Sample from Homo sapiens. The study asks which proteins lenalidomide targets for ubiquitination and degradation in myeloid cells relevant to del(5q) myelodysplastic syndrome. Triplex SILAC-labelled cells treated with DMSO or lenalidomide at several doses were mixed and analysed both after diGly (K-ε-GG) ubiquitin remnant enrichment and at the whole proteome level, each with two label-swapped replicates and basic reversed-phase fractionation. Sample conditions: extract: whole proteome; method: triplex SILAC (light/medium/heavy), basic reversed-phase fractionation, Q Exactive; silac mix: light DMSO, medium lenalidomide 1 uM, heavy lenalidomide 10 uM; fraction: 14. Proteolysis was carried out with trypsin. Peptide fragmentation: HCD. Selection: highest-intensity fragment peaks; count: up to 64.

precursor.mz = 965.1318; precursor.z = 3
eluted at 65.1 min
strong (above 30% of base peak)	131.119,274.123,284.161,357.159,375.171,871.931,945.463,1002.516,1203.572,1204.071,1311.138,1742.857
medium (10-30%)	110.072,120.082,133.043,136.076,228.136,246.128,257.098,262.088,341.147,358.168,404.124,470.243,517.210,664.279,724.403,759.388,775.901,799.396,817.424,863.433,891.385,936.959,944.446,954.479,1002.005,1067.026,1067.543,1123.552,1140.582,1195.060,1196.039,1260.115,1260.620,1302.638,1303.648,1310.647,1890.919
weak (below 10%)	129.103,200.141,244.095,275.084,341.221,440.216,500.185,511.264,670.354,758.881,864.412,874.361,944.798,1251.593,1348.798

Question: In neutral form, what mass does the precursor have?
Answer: The expression (m/z − 1.00728) × 3 evaluates to 2892.374 Da.

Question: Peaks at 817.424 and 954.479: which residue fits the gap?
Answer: The residue matching the gap of 137.055 is histidine (H), residue mass 137.059.

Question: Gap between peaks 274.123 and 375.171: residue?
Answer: Gap of 101.048 observed, consistent with residue mass 101.048 for threonine (T).

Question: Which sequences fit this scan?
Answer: IC(cam)TIC(cam)NELFPENVYSVHFEKEHK
Posterior probability: 99%
Runners-up: none close

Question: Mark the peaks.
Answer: 110.072 imm. H | 120.082 imm. F | 129.103 y1-H2O | 133.043 imm. C(cam) | 136.076 imm. Y | 244.095 internal-NE | 246.128 a2 | 262.088 internal-C(cam)T | 274.123 b2 | 275.084 internal-C(cam)N | 341.147 internal-PEN | 357.159 b3-H2O | 375.171 b3 | 404.124 internal-C(cam)NE | 440.216 internal-PENV | 470.243 b4-H2O | 517.210 internal-IC(cam)NE | 670.354 y5 | 758.881 y12 2+ | 759.388 y12 2+ 13C | 817.424 y6 | 871.931 y14 2+ | 936.959 y15-NH3 2+ | 945.463 y15 2+ | 954.479 y7 | 1002.005 y16 2+ | 1123.552 y18 2+ | 1140.582 y9 | 1195.060 y19-NH3 2+ | 1203.572 y19 2+ | 1204.071 y19 2+ 13C | 1251.593 y20-NH3 2+ | 1260.115 y20 2+ | 1260.620 y20 2+ 13C | 1303.648 y10 | 1310.647 y21 2+ | 1311.138 y21 2+ 13C | 1742.857 y14